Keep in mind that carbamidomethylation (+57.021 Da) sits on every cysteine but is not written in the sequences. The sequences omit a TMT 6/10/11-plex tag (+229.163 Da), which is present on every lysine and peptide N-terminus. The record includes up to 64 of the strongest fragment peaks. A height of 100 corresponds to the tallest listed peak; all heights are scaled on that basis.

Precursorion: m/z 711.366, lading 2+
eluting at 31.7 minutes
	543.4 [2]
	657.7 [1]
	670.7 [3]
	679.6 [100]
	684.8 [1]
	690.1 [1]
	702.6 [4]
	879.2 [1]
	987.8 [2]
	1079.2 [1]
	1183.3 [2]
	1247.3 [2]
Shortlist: {"LAETM(ox)NNIDR": 0.90}
Modified residues: oxidation on M5
Chemical formula: C55[13C]4H101N16[15N]O21S
Calculated mass: 1420.7183 Da
Share of listed intensity explained: 2%
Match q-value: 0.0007
Source protein: Formin-binding protein 1-like (FNBP1L, Q5T0N5)
Position in protein: 451-460
Measured neutral mass: 1420.717 Da
Order not shown by the fragments: L1-D9
Peak labels:
	543.4 [2] "n/a"
	657.7 [1] "n/a"
	670.7 [3] "n/a"
	679.6 [100] "n/a"
	684.8 [1] "n/a"
	690.1 [1] "n/a"
	702.6 [4] "n/a"
	879.2 [1] "n/a"
	987.8 [2] "n/a"
	1079.2 [1] "n/a"
	1183.3 [2] "n/a"
	1247.3 [2] "b9"

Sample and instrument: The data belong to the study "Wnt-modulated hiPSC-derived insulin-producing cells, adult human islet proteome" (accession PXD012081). The sample was prepared from Homo sapiens. Sample conditions: run type: fraction series; material: hiPSC-derived pancreatic endocrine cells and adult pancreatic islets (mixed in TMT pool); extract: basic pH reversed-phase peptide fraction. Enzyme used for proteolysis: trypsin. Mass spectrometer Orbitrap Fusion, fragmentation CID. Fragments were measured at unit resolution, so match them within 0.5 m/z.